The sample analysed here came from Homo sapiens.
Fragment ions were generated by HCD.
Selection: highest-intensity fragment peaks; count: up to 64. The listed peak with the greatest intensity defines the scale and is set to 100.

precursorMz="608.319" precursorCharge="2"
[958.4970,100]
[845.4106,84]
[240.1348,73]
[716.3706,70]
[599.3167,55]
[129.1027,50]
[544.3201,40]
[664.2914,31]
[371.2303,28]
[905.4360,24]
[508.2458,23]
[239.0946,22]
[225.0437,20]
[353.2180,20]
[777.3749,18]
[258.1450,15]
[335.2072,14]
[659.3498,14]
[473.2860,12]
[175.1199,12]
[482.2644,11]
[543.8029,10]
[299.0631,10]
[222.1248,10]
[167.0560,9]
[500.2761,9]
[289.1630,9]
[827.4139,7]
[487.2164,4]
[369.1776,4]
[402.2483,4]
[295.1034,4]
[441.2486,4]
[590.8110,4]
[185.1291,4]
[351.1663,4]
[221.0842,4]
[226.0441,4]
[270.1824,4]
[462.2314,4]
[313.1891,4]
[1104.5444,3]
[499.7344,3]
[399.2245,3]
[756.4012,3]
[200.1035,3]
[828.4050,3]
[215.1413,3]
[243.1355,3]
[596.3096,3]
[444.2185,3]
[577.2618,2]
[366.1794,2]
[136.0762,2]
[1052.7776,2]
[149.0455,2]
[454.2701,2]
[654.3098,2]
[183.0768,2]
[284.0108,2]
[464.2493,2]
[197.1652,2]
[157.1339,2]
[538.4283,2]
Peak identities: 157.1339 -> int AL-CO, 175.1199 -> y1, 185.1291 -> int AL, 215.1413 -> int LE-CO, 240.1348 -> b2-H2O, 243.1355 -> int LE, 258.1450 -> b2, 289.1630 -> y2, 353.2180 -> b3-H2O, 371.2303 -> b3, 402.2483 -> y3, 464.2493 -> b9++, 473.2860 -> y4, 482.2644 -> b4-H2O, 500.2761 -> b4, 543.8029 -> y10++, 544.3201 -> y5, 599.3167 -> p-H2O++, 654.3098 -> b6-H2O, 659.3498 -> y6, 716.3706 -> y7, 827.4139 -> y8-H2O, 845.4106 -> y8, 958.4970 -> y9
Proposed peptide: EKLEGDAALNR
Confidence: 99%
Molecular formula: C50H86N16O19
Intensity explained: 65%
Taxon: Homo sapiens
Residues whose order the peaks leave open: none